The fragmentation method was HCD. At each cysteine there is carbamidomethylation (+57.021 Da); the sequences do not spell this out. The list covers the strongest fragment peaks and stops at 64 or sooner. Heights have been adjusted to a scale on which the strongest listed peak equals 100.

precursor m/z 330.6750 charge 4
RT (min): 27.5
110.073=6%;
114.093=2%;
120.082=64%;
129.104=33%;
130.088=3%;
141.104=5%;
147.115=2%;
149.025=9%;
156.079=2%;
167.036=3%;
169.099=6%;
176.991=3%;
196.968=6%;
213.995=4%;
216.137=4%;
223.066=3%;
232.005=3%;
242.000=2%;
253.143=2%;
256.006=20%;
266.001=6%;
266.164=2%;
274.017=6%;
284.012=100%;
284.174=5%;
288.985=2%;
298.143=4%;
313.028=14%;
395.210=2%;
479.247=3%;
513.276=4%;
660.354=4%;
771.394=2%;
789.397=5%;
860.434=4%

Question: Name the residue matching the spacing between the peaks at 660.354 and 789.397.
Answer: Taking the difference yields 129.043, in agreement with glutamate (E), residue mass 129.043.

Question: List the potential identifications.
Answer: FSKPAEFTQHK
Probability: 99%

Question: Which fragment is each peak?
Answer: 110.073 is immonium H, 120.082 is immonium F, 129.104 is y1-H2O, 130.088 is y1-NH3, 147.115 is y1, 266.164 is y2-H2O, 284.174 is y2, 298.143 is int(PAE), 395.210 is y3-NH3, 479.247 is y8(2+), 660.354 is y5, 789.397 is y6, 860.434 is y7

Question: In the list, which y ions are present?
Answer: y1, y2, y5, y6, y7 and y8.

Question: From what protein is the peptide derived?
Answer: NADPH oxidase 4 (NOX4, Q9NPH5), residues 255 to 265.

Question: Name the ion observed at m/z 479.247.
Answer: At m/z 479.247: y8(2+), corresponding to the last 8 residues (PAEFTQHK), charge 2+.

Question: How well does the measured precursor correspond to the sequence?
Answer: The calculated m/z equals 330.6740; accordingly, the error equals +3.0 ppm.